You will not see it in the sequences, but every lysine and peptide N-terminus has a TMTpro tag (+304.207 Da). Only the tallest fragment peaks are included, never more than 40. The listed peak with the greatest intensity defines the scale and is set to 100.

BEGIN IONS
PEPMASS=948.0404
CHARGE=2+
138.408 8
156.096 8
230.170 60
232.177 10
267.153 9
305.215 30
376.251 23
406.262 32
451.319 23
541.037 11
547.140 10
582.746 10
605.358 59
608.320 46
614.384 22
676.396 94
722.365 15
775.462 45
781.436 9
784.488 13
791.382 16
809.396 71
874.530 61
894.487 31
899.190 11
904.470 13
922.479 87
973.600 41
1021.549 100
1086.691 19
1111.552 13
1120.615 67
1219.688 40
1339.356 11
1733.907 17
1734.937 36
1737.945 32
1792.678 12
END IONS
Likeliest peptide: TSDNSIVVVAGN[Ammonia-loss]K
P(correct): 75%
Not ruled out: none
Observed mass: 1894.066 Da
Marked peaks: 1021.549 -> b7; 676.396 -> y4; 922.479 -> b6; 809.396 -> b5; 1120.615 -> b8; 874.530 -> y6; 605.358 -> y3; 608.320 -> b3; 775.462 -> y5; 973.600 -> y7; 1219.688 -> b9; 406.262 -> b1; 894.487 -> a6; 305.215 -> whole tag; 451.319 -> y1; 1086.691 -> y8; 791.382 -> b5-H2O; 722.365 -> b4; 904.470 -> b6-H2O

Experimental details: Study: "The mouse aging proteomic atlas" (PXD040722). Sample: Mus musculus. Conditions of this sample: strain: C57BL/6J; genotype: wild type; mixed in run: ages 6, 15, 24 and 30 months. The peptides result from digestion with trypsin. Instrument | Orbitrap Fusion Lumos.